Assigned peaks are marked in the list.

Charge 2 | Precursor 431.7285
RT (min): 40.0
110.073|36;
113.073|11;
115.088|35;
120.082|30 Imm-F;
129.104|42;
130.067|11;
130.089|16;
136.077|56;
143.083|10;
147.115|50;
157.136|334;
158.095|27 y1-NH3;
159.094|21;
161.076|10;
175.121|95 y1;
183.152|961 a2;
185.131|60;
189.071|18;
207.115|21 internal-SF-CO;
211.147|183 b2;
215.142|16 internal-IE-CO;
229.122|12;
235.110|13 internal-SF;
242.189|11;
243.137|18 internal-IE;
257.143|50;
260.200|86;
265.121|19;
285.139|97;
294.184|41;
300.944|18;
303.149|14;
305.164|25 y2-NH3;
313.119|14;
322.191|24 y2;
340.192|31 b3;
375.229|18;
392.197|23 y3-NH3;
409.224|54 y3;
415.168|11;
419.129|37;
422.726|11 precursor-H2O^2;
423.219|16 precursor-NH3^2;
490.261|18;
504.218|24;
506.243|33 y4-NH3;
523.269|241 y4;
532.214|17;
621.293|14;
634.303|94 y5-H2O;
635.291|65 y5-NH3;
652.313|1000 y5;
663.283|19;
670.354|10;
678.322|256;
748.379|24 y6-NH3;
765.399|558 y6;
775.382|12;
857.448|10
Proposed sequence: PIENSFR (prob. 99%)
Mods: none
Monoisotopic mass: 861.4345 Da
Precursor error: +9.2 ppm
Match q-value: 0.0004
Neutral mass: 861.442 Da
Termini: one end was not made by the enzyme
Order not shown by the fragments: none

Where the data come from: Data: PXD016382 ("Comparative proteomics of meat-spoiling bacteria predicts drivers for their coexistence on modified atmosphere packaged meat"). Sample conditions: material: bacterial cells; medium: meat simulation medium; time: exponential growth phase. The protease here was trypsin. Spectra were acquired by HCD fragmentation; the instrument was Q Exactive HF-X.